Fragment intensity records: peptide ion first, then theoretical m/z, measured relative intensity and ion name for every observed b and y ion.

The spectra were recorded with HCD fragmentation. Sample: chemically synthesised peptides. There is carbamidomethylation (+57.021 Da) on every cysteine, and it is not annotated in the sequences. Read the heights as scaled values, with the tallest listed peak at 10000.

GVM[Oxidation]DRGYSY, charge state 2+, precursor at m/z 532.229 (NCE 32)
[157.097, 3201] b2
[182.081, 7100] y1
[269.113, 5000] y2
[304.133, 600] b3
[441.692, 200] b8^2
[454.184, 700] y7^2
[503.719, 200] y8^2
[575.261, 700] b5
[632.282, 600] b6
[645.299, 1200] y5
[760.326, 5601] y6
[795.345, 3301] b7
[882.377, 2200] b8
[907.361, 10000] y7

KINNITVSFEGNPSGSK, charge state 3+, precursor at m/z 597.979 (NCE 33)
[147.113, 600] y1
[234.145, 600] y2
[238.129, 400] y5^2
[242.186, 200] b2
[291.166, 1200] y3
[292.182, 300] b5^2
[295.151, 100] y6^2
[342.706, 1500] b6^2
[356.229, 100] b3
[378.198, 900] y4
[388.183, 300] y8^2
[435.756, 400] b8^2
[461.717, 400] y9^2
[470.272, 2000] b4
[475.251, 9302] y5
[583.356, 2700] b5
[589.294, 1400] y6
[646.315, 10000] y7
[684.404, 2800] b6
[775.358, 6899] y8
[783.472, 2300] b7
[870.504, 1600] b8
[922.427, 3000] y9
[1009.458, 3401] y10
[1017.573, 500] b9
[1108.527, 700] y11

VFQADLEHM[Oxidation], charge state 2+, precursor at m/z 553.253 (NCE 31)
[166.053, 1300] y1
[247.144, 3899] b2
[303.112, 6401] y2
[375.203, 1801] b3
[432.155, 2200] y3
[545.239, 2300] y4
[660.266, 4399] y5
[731.303, 10000] y6
[859.361, 5801] y7
[1006.430, 2100] y8

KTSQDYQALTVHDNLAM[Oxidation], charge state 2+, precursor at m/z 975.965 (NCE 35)
[166.053, 6279] y1
[230.150, 3726] b2
[237.090, 9023] y2
[317.182, 1177] b3
[350.174, 1373] y3
[445.241, 1373] b4
[461.717, 392] b8^2
[464.217, 1177] y4
[515.255, 392] y9^2
[560.267, 7648] b5
[568.783, 785] b10^2
[686.846, 1766] b12^2
[696.335, 588] y12^2
[716.303, 9416] y6
[723.331, 2158] b6
[744.360, 6475] b13^2
[801.381, 10000] b14^2
[815.372, 1766] y7
[851.389, 2550] b7
[857.923, 3139] b15^2
[893.442, 1766] b16^2
[916.419, 2747] y8
[922.427, 2747] b8
[1029.503, 1177] y9
[1035.510, 3139] b9
[1100.541, 1766] y10
[1136.558, 1570] b10
[1235.627, 2550] b11
[1372.686, 588] b12

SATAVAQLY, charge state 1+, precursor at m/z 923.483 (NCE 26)
[159.076, 100] b2
[182.081, 1100] y1
[260.124, 700] b3
[295.165, 1400] y2
[331.161, 5000] b4
[423.224, 2200] y3
[430.230, 7798] b5
[494.261, 1801] y4
[501.267, 5400] b6
[593.329, 1100] y5
[629.325, 6401] b7
[664.366, 400] y6
[742.409, 10000] b8
[765.414, 300] y7

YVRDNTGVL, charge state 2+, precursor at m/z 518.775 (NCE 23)
[132.102, 3799] y1
[231.170, 1100] y2
[263.139, 300] b2
[288.192, 200] y3
[375.182, 200] b6^2
[403.693, 2300] b7^2
[419.240, 200] b3
[453.227, 2400] b8^2
[648.310, 400] b5
[749.358, 900] b6
[774.410, 1000] y7
[806.379, 10000] b7
[905.448, 8398] b8

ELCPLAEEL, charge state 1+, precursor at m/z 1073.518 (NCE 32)
[132.102, 400] y1
[243.134, 2700] b2
[261.145, 900] y2
[390.187, 600] y3
[403.165, 5698] b3
[461.224, 700] y4
[500.217, 1000] b4
[574.308, 300] y5
[613.301, 1100] b5
[671.361, 10000] y6
[684.339, 1899] b6
[813.381, 1700] b7
[831.392, 1100] y7

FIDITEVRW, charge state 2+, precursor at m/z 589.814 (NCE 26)
[205.097, 300] y1
[261.160, 2800] b2
[361.198, 400] y2
[376.187, 3201] b3
[460.267, 800] y3
[487.769, 100] b8^2
[489.271, 500] b4
[516.280, 200] y8^2
[589.309, 1300] y4
[590.318, 1100] b5
[690.357, 4199] y5
[803.441, 1600] y6
[918.468, 10000] y7
[974.531, 300] b8
[1031.552, 400] y8

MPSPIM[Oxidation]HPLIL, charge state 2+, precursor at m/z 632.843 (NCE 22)
[229.101, 600] b2
[245.186, 800] y2
[316.133, 900] b3
[454.212, 100] b8^2
[455.323, 1100] y4
[475.281, 200] y8^2
[510.754, 4600] b9^2
[518.797, 1100] y9^2
[526.269, 100] b5
[567.296, 10000] b10^2
[592.382, 200] y5
[673.305, 200] b6
[810.364, 1100] b7
[949.554, 900] y8
[1020.501, 500] b9
[1036.586, 700] y9
[1133.639, 400] y10